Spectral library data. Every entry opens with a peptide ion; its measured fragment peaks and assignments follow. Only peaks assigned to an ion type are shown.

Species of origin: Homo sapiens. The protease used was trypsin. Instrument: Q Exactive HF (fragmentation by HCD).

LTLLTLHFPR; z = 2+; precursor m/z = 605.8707
(86.0971 : 999) "imm(L/I)";
(110.0717 : 117) "imm(H)";
(120.0810 : 332) "imm(F)";
(158.0925 : 43) "y(1)-NH3";
(175.1188 : 186) "y(1)";
(187.1441 : 340) "a(2)";
(197.1283 : 302) "b(2)-H2O";
(199.1807 : 77) "internal-LL-CO";
(215.1389 : 344) "b(2)";
(227.1762 : 57) "internal-LL";
(255.1454 : 33) "y(2)-NH3";
(272.1718 : 208) "y(2)";
(285.1335 : 37) "internal-HF";
(310.2120 : 380) "b(3)-H2O";
(328.2223 : 117) "b(3)";
(352.1977 : 67) "internal-TLH";
(385.7190 : 68) "y(6)++";
(398.2170 : 33) "internal-LHF";
(419.2402 : 225) "y(3)";
(442.2602 : 130) "y(7)++";
(498.8024 : 96) "y(8)++";
(524.3416 : 37) "b(5)-H2O";
(539.2776 : 30) "y(4)-NH3";
(549.3316 : 64) "y(9)++";
(556.2988 : 339) "y(4)";
(669.3826 : 248) "y(5)";
(770.4299 : 626) "y(6)";
(883.5138 : 371) "y(7)";
(996.5970 : 266) "y(8)";
(1097.6465 : 49) "y(9)"
Est. probability: 0.99

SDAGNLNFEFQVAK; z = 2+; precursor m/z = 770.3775
(120.0810 : 816) "imm(F)";
(129.0661 : 172) "internal-AG";
(129.1023 : 965) "y(1)-H2O";
(130.0865 : 454) "y(1)-NH3";
(147.1126 : 585) "y(1)";
(172.0717 : 198) "internal-GN";
(175.0715 : 204) "a(2)";
(200.1390 : 408) "y(2)-H2O";
(201.1235 : 239) "y(2)-NH3";
(203.0660 : 880) "b(2)";
(218.1500 : 526) "y(2)";
(228.1338 : 293) "internal-NL";
(243.1090 : 565) "internal-AGN";
(256.0926 : 165) "b(3)-H2O";
(262.1187 : 206) "internal-NF";
(274.1025 : 275) "b(3)";
(276.1345 : 313) "internal-FQ";
(313.1143 : 165) "b(4)-H2O";
(317.2180 : 382) "y(3)";
(391.1609 : 307) "internal-NFE";
(428.1420 : 505) "b(5)-NH3";
(445.1678 : 200) "b(5)";
(445.2769 : 269) "y(4)";
(541.2272 : 170) "b(6)-NH3";
(558.2513 : 174) "b(6)";
(592.3465 : 509) "y(5)";
(721.3885 : 509) "y(6)";
(868.4584 : 762) "y(7)";
(965.4691 : 193) "y(8)-NH3";
(982.4990 : 999) "y(8)";
(1095.5892 : 326) "y(9)"
Est. probability: 0.99

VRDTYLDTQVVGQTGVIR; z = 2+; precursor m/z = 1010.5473
(175.1189 : 234) "y(1)";
(239.1502 : 144) "b(2)-NH3";
(256.1763 : 73) "b(2)";
(271.1761 : 44) "y(2)-NH3";
(288.2027 : 39) "y(2)";
(371.2021 : 145) "b(3)";
(444.2899 : 41) "y(4)";
(455.2249 : 38) "b(4)-NH3";
(618.2883 : 43) "b(5)-NH3";
(713.3862 : 40) "y(7)-NH3";
(730.4208 : 163) "y(7)";
(748.3975 : 58) "b(6)";
(766.4061 : 38) "y(14)-NH3++";
(829.4936 : 94) "y(8)";
(863.4246 : 999) "b(7)";
(928.5576 : 84) "y(9)";
(1001.5416 : 170) "parent-H2O++";
(1002.0400 : 289) "parent-NH3++";
(1056.6096 : 59) "y(10)";
(1092.5295 : 84) "b(9)";
(1157.6622 : 870) "y(11)";
(1163.6042 : 53) "a(10)";
(1191.5963 : 73) "b(10)";
(1254.6696 : 44) "y(12)-H2O";
(1255.6516 : 37) "y(12)-NH3";
(1262.6667 : 47) "a(11)";
(1272.6974 : 178) "y(12)";
(1290.6545 : 94) "b(11)";
(1385.7792 : 106) "y(13)";
(1548.8293 : 62) "y(14)";
(1649.8821 : 103) "y(15)";
(1650.8876 : 115) "y(15) M+1";
(1732.8964 : 38) "b(16)";
(1764.9230 : 80) "y(16)";
(1817.9802 : 42) "a(17)";
(1818.9751 : 69) "a(17) M+1";
(1845.9828 : 54) "b(17)"
Est. probability: 0.99

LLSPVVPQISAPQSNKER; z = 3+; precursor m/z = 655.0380
(157.0973 : 107) "internal-SP-CO";
(169.1336 : 268) "internal-PV-CO";
(175.1192 : 107) "y(1)";
(185.0921 : 163) "internal-SP";
(197.1283 : 526) "internal-PV";
(198.1215 : 65) "internal-PQ-CO";
(199.1804 : 567) "a(2)";
(201.1234 : 66) "internal-LS";
(226.1184 : 622) "internal-PQ";
(227.1752 : 325) "b(2)";
(266.1496 : 166) "internal-SPV-H2O";
(284.1606 : 520) "internal-SPV";
(296.1958 : 189) "b(3)-H2O";
(304.1612 : 44) "y(2)";
(314.2069 : 71) "b(3)";
(339.2025 : 217) "internal-PQI";
(383.2288 : 171) "internal-SPVV";
(426.2357 : 62) "internal-PQIS";
(429.7252 : 201) "y(7)++";
(497.2708 : 59) "internal-PQISA";
(565.3015 : 56) "y(10)++";
(620.8203 : 77) "y(11)-NH3++";
(629.3290 : 63) "y(11)++";
(633.3323 : 144) "y(5)";
(669.3481 : 67) "y(12)-NH3++";
(677.8564 : 999) "y(12)++";
(727.3931 : 247) "y(13)++";
(761.3892 : 74) "y(6)";
(825.4474 : 54) "y(15)++";
(841.4204 : 53) "y(7)-NH3";
(858.4420 : 901) "y(7)";
(929.4785 : 325) "y(8)";
(999.4829 : 65) "y(9)-NH3";
(1016.5117 : 719) "y(9)";
(1129.5945 : 380) "y(10)";
(1257.6575 : 60) "y(11)";
(1337.6846 : 53) "y(12)-NH3";
(1354.7081 : 906) "y(12)"
Est. probability: 0.99

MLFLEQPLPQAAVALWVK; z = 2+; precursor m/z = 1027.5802
(159.0915 : 410) "imm(W)";
(217.1365 : 326) "a(2)";
(226.1187 : 199) "internal-QP";
(233.1652 : 359) "internal-LF-CO";
(243.1332 : 77) "internal-LE";
(245.1318 : 723) "b(2)";
(258.1081 : 69) "internal-EQ";
(261.1597 : 409) "internal-LF";
(297.1554 : 63) "internal-PQA";
(368.1933 : 194) "internal-PQAA";
(371.1920 : 180) "internal-LEQ";
(374.2437 : 72) "internal-LFL";
(390.2031 : 108) "internal-FLE";
(392.2011 : 812) "b(3)";
(432.2596 : 180) "y(3)";
(467.2628 : 87) "internal-PQAAV";
(505.2863 : 179) "b(4)";
(538.2975 : 108) "internal-PQAAVA";
(541.8186 : 89) "y(10)++";
(545.3453 : 76) "y(4)";
(578.3301 : 75) "internal-PLPQAA";
(616.3820 : 179) "y(5)";
(634.3278 : 107) "b(5)";
(857.5164 : 180) "y(8)";
(1082.6415 : 756) "y(10)";
(1292.7754 : 999) "y(12)";
(1403.8071 : 277) "y(13)-NH3"
Est. probability: 0.99

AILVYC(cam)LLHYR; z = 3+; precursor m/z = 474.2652
(110.0715 : 142) "imm(H)";
(133.0430 : 41) "imm(C(cam))";
(136.0757 : 626) "imm(Y)";
(157.1335 : 999) "a(2)";
(175.1188 : 201) "y(1)";
(185.1282 : 274) "b(2)";
(185.1648 : 376) "internal-LV-CO";
(213.1598 : 191) "internal-LV";
(246.1258 : 42) "internal-C(cam)L-CO";
(251.1507 : 30) "internal-LH";
(274.1211 : 41) "internal-C(cam)L";
(296.1087 : 26) "internal-YC(cam)-CO";
(298.2090 : 29) "b(3)";
(301.1299 : 28) "internal-HY";
(324.1001 : 104) "internal-YC(cam)";
(338.1824 : 125) "y(2)";
(431.2219 : 108) "y(6)++";
(437.1863 : 94) "internal-YC(cam)L";
(458.2146 : 83) "y(3)-NH3";
(512.7554 : 123) "y(7)++";
(588.3269 : 268) "y(4)";
(701.4078 : 321) "y(5)";
(861.4382 : 432) "y(6)";
(1024.5059 : 310) "y(7)"
Est. probability: 0.99